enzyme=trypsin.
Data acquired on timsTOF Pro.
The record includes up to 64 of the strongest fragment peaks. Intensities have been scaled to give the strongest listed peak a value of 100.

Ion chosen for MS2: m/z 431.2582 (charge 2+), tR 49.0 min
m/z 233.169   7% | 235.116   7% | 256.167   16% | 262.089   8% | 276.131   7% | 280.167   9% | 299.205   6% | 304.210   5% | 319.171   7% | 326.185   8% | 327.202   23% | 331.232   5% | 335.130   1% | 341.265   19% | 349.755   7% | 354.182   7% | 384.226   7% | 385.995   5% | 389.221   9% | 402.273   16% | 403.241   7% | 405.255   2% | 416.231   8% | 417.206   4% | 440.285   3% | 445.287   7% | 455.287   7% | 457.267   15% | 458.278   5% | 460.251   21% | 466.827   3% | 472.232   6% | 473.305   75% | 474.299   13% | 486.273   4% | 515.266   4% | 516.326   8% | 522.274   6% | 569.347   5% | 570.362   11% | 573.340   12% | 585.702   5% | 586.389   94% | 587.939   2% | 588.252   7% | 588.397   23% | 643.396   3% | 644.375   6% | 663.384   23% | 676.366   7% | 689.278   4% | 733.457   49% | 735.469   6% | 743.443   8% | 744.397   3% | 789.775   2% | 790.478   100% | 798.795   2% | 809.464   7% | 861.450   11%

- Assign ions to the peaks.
  331.232 is y3+, 402.273 is y4+, 473.305 is y5+, 586.389 is y6+, 733.457 is y7+, 790.478 is y8+, 276.131 is b3+, 389.221 is b4+, 460.251 is b5+, 644.375 is b7+, 327.202 is internal AAIA

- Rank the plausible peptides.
  * AGFLAAIAK (99%)

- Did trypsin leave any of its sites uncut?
  It has none.

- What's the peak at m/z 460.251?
  The identity of the m/z 460.251 peak is b5+: the first 5 residues (AGFLA), charge 1+.

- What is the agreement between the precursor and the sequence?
  Against the calculated m/z of 431.2633, the error is -11.8 ppm.